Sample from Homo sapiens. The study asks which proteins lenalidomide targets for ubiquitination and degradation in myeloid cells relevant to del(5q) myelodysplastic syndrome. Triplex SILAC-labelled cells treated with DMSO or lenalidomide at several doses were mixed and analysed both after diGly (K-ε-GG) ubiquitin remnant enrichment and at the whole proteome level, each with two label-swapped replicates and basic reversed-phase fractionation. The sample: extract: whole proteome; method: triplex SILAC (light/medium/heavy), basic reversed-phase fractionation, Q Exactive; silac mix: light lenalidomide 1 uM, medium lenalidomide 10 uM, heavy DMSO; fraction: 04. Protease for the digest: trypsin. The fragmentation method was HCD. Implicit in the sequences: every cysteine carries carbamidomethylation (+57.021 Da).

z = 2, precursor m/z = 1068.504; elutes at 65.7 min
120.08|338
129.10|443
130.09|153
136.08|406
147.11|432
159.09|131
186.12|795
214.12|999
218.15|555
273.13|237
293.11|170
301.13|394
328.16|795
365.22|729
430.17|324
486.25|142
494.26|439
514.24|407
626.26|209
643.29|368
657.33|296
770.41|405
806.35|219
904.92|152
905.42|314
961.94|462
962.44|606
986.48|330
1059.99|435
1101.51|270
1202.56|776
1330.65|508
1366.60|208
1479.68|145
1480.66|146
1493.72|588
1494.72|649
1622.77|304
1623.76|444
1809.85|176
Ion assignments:
* 120.08 = F immonium
* 129.10 = y1-H2O
* 130.09 = y1-NH3
* 136.08 = Y immonium
* 147.11 = y1
* 159.09 = W immonium
* 186.12 = a2
* 214.12 = b2
* 218.15 = y2
* 273.13 = int NW-CO
* 293.11 = int EY
* 301.13 = int NW
* 328.16 = b3
* 365.22 = y3
* 430.17 = int NWE
* 486.25 = a4
* 494.26 = y4
* 514.24 = b4
* 626.26 = b5-NH3
* 643.29 = b5
* 657.33 = y5
* 770.41 = y6
* 806.35 = b6
* 904.92 = y14²⁺
* 905.42 = y14²⁺ 13C
* 961.94 = y15²⁺
* 962.44 = y15²⁺ 13C
* 986.48 = y8
* 1059.99 = prec-NH3²⁺
* 1101.51 = y9
* 1202.56 = y10
* 1330.65 = y11
* 1366.60 = b11
* 1479.68 = b12
* 1493.72 = y12
* 1494.72 = y12 13C
* 1622.77 = y13
* 1623.76 = y13 13C
Proposed peptide: NVNWEYKTDTDLYEFAK
Posterior probability: 99%
Alternatives: none close
PTMs: none
Chemical formula: C98H138N22O32
Theoretical neutral mass: 2134.9848 Da
Explained intensity: 98%
Bond coverage: 14 of 16
Protein match: Peptidylprolyl isomerase domain and WD repeat-containing protein 1 (PPWD1, Q96BP3)
Protein positions: 262-278
Protein's organism: Homo sapiens
Observed mass: 2134.993 Da